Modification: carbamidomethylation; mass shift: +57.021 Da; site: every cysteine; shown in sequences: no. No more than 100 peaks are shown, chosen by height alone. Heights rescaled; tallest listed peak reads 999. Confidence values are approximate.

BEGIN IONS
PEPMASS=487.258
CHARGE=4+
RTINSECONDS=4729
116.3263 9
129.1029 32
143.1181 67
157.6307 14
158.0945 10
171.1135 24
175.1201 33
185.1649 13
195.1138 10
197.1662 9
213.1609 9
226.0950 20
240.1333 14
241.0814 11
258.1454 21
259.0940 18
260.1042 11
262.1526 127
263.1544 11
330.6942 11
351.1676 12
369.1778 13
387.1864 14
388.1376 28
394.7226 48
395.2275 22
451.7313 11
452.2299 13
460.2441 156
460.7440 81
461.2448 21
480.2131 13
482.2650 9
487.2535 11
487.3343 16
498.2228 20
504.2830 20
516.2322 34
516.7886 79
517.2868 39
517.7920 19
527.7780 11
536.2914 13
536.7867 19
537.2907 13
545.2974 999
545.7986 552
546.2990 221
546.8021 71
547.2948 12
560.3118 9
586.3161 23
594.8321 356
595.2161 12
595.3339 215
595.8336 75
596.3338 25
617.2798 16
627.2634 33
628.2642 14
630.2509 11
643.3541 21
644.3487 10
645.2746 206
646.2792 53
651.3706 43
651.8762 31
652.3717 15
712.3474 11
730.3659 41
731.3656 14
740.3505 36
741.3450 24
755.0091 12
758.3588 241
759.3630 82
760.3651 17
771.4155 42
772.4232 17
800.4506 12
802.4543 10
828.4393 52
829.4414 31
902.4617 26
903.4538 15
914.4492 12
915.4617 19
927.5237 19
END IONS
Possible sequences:
1. KEEEELVGLMQRIESR, probability 99%
PTMs: none; Elemental formula: C81H140N24O29S; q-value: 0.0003; Protein: Troponin T, slow skeletal muscle (TNNT1, A0ABM5GQ14); Position in protein: 83-98; Precursor neutral mass: 1945.003 Da
Peak labels: 143.1181 is internal GL-CO; 158.0945 is y1-NH3; 171.1135 is internal GL; 175.1201 is y1; 185.1649 is internal LV-CO; 213.1609 is internal LV; 240.1333 is b2-H2O; 241.0814 is internal EE-H2O; 258.1454 is b2; 259.0940 is internal EE; 262.1526 is y2; 263.1544 is y2 iso1; 330.6942 is y5++; 369.1778 is b3-H2O; 387.1864 is b3; 388.1376 is internal EEE; 394.7226 is y6++; 395.2275 is y6++ iso1; 451.7313 is y7-NH3++; 460.2441 is y7++; 460.7440 is y7++ iso1; 461.2448 is y7++ iso2; 487.2535 is prec++++; 498.2228 is b4-H2O; 504.2830 is y4; 516.2322 is b4; 516.7886 is y8++; 517.2868 is y8++ iso1; 517.7920 is y8++ iso2; 536.2914 is y9-H2O++; 536.7867 is y9-NH3++; 537.2907 is y9-NH3++ iso1; 545.2974 is y9++; 545.7986 is y9++ iso1; 546.2990 is y9++ iso2; 546.8021 is y9++ iso3; 586.3161 is y10-NH3++; 594.8321 is y10++; 595.3339 is y10++ iso1; 595.8336 is y10++ iso2; 596.3338 is y10++ iso3; 617.2798 is a5; 627.2634 is b5-H2O; 628.2642 is b5-H2O iso1; 643.3541 is y5-NH3; 645.2746 is b5; 646.2792 is b5 iso1; 651.3706 is y11++; 651.8762 is y11++ iso1; 652.3717 is y11++ iso2; 730.3659 is a6; 731.3656 is a6 iso1; 740.3505 is b6-H2O; 758.3588 is b6; 759.3630 is b6 iso1; 760.3651 is b6 iso2; 771.4155 is y6-NH3; 772.4232 is y6-NH3 iso1; 902.4617 is y7-NH3; 914.4492 is b8

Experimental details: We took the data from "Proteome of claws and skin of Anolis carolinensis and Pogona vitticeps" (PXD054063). Species listed for the study: Anolis carolinensis and Pogona vitticeps. Sample conditions: material: back skin. The digestion used trypsin. Which instrument and fragmentation? Orbitrap Exploris 480 and HCD.